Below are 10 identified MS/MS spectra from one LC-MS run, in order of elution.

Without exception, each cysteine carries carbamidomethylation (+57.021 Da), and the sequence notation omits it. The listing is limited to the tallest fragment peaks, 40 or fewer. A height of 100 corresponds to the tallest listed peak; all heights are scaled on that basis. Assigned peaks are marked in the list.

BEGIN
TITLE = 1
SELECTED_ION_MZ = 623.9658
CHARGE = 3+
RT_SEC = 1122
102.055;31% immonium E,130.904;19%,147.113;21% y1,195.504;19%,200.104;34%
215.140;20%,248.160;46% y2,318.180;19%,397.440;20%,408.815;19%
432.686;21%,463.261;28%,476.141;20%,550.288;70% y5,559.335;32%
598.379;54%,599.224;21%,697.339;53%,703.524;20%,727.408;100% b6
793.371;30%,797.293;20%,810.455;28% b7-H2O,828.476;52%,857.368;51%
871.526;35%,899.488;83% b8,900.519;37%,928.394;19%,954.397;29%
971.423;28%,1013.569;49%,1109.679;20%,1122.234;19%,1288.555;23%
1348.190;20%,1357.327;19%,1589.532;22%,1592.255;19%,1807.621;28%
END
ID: INRTLETANCM(+15.99)SSQTK (90%)
Calculated mass: 1868.8720 Da | Error: +1.9 ppm | Share of listed intensity explained: 29% | Protein's organism: Homo sapiens | Measured neutral mass: 1868.876 Da

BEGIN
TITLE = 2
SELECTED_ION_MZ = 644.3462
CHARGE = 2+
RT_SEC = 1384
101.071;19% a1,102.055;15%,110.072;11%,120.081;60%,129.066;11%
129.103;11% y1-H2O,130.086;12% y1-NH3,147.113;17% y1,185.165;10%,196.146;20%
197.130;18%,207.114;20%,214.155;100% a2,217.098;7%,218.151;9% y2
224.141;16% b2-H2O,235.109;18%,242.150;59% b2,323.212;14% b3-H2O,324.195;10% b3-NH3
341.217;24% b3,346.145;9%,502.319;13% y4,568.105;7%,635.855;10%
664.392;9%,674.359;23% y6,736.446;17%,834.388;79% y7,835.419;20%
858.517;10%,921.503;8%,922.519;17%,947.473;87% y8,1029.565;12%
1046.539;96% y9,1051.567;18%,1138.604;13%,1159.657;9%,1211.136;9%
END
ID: QIVICGDRQAK (99%)
Calculated mass: 1286.6765 Da | Error: +1.0 ppm | Share of listed intensity explained: 62% | Protein's organism: Homo sapiens | Measured neutral mass: 1286.678 Da

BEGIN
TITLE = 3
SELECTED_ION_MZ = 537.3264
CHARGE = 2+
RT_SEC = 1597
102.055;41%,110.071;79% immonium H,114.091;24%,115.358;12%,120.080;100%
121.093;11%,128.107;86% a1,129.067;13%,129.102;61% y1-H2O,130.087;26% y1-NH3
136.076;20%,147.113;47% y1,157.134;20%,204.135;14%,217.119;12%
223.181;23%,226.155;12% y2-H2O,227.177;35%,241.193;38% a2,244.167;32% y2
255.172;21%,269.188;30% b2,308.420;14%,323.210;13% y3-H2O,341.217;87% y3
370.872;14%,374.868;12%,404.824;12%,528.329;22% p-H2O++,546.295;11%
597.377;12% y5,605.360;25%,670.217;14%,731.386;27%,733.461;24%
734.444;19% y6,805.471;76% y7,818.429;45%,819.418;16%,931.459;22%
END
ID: (+42.01)-LLAHQKPPK (99%)
Calculated mass: 1072.6393 Da | Error: -1.0 ppm | Share of listed intensity explained: 52% | Protein's organism: Homo sapiens | Measured neutral mass: 1072.638 Da

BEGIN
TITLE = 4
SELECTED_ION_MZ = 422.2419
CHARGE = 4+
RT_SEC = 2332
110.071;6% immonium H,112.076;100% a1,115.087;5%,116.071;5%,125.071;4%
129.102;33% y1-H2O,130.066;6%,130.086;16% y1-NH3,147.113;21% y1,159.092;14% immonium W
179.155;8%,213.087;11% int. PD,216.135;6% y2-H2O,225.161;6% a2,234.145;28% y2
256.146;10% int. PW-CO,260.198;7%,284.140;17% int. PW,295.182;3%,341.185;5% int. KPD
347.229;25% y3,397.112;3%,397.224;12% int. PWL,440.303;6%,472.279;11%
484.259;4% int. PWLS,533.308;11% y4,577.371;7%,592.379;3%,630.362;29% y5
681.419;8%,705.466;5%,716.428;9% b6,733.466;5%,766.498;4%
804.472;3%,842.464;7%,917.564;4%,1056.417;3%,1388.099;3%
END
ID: (+42.01)-PLGRIHKPDPWLSK (90%)
Calculated mass: 1684.9413 Da | Error: -1.7 ppm | Share of listed intensity explained: 77% | Protein's organism: Homo sapiens | Measured neutral mass: 1684.938 Da

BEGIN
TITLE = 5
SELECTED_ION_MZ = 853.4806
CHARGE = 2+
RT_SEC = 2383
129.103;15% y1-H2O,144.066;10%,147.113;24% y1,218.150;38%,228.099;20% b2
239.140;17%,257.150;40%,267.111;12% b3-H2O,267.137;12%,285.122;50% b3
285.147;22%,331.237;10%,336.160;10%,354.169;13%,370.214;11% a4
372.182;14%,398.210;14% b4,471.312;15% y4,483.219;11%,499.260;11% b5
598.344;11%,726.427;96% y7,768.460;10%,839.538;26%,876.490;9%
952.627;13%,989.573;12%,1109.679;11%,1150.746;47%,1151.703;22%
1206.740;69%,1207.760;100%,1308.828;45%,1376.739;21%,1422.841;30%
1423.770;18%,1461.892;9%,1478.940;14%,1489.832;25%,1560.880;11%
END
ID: (+42.01)-GQGLTGPTLLPGTPARK (90%)
Calculated mass: 1704.9523 Da | Error: -3.3 ppm | Share of listed intensity explained: 28% | Protein's organism: Homo sapiens | Measured neutral mass: 1704.947 Da

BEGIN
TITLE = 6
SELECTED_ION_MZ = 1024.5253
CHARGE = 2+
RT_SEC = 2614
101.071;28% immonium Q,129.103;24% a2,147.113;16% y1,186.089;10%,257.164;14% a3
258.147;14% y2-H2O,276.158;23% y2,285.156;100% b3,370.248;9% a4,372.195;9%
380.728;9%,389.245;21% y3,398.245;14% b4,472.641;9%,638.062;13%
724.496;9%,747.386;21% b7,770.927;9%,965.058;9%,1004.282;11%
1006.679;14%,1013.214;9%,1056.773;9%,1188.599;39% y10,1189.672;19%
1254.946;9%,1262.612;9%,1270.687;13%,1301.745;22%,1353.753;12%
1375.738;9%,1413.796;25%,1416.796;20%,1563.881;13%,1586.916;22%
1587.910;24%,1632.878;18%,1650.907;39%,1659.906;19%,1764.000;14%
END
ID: VGQISFDLPRQGDM(+15.99)VLEK (90%)
Calculated mass: 2047.0408 Da | Error: -2.3 ppm | Share of listed intensity explained: 44% | Protein's organism: Homo sapiens | Measured neutral mass: 2047.036 Da

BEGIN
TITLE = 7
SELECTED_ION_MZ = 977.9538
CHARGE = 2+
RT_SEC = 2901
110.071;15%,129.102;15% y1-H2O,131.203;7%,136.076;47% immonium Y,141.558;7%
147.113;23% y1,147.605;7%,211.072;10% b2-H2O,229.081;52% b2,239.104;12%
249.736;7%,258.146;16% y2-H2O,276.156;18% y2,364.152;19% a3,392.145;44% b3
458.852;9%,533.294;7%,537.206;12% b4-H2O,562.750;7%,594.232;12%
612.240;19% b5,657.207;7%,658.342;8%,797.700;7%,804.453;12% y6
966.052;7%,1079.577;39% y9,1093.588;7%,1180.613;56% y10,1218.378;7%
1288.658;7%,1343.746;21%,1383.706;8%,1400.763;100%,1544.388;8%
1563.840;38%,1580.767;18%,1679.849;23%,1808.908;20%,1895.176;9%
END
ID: (+42.01)-EGYYGYTGAFRCLVEK (99%)
Calculated mass: 1953.8931 Da | Error: -0.0 ppm | Share of listed intensity explained: 50% | Protein's organism: Homo sapiens | Measured neutral mass: 1953.893 Da

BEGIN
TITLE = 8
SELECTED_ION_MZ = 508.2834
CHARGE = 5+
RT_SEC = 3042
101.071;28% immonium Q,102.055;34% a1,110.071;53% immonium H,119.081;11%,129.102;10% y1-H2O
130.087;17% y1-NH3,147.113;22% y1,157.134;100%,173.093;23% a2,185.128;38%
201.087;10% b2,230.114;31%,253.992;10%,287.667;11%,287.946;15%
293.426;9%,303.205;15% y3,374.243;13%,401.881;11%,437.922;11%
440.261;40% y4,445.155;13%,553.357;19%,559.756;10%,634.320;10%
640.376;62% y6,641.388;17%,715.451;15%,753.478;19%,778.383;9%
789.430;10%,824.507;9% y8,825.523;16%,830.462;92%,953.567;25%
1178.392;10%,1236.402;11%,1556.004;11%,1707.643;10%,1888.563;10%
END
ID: EAAHSNRILHLLTQEALSIHGVK (90%)
Calculated mass: 2536.3874 Da | Error: -2.7 ppm | Share of listed intensity explained: 36% | Protein's organism: Homo sapiens | Measured neutral mass: 2536.381 Da

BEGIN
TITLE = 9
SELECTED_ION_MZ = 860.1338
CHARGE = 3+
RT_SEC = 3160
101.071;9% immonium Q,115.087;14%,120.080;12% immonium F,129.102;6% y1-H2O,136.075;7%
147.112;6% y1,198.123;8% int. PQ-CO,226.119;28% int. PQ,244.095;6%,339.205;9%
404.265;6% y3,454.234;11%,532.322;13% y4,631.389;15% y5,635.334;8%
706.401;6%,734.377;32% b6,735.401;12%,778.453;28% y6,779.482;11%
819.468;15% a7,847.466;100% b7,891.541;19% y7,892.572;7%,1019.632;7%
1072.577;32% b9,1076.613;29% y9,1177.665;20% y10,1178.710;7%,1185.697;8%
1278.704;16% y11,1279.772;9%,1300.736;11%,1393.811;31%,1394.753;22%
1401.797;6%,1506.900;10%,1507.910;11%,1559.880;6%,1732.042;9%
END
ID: (+42.01)-RTFSTVLPQIDTTGQLFVQTRK (99%)
Calculated mass: 2577.3915 Da | Error: -4.6 ppm | Share of listed intensity explained: 63% | Protein's organism: Homo sapiens | Measured neutral mass: 2577.380 Da

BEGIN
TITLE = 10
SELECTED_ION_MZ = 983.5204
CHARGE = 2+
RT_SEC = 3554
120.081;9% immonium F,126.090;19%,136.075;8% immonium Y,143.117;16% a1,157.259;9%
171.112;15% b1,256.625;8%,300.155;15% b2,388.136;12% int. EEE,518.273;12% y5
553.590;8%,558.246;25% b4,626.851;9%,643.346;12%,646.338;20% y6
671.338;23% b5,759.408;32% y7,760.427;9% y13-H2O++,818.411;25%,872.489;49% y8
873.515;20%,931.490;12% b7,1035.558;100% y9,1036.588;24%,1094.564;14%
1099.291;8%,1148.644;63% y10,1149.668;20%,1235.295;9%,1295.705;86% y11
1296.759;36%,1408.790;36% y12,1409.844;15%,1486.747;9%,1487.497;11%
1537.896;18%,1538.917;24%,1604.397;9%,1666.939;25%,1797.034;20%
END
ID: (+42.01)-KEEELFLYLLQSGQAR (98%)
Calculated mass: 1965.0207 Da | Error: +2.8 ppm | Share of listed intensity explained: 61% | Protein's organism: Homo sapiens | Measured neutral mass: 1965.026 Da

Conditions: Source species: Homo sapiens. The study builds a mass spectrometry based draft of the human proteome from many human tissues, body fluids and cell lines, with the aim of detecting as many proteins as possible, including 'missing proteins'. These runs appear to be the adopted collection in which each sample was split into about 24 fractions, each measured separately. Proteins were subjected to digestion with trypsin. Fragmentation | HCD.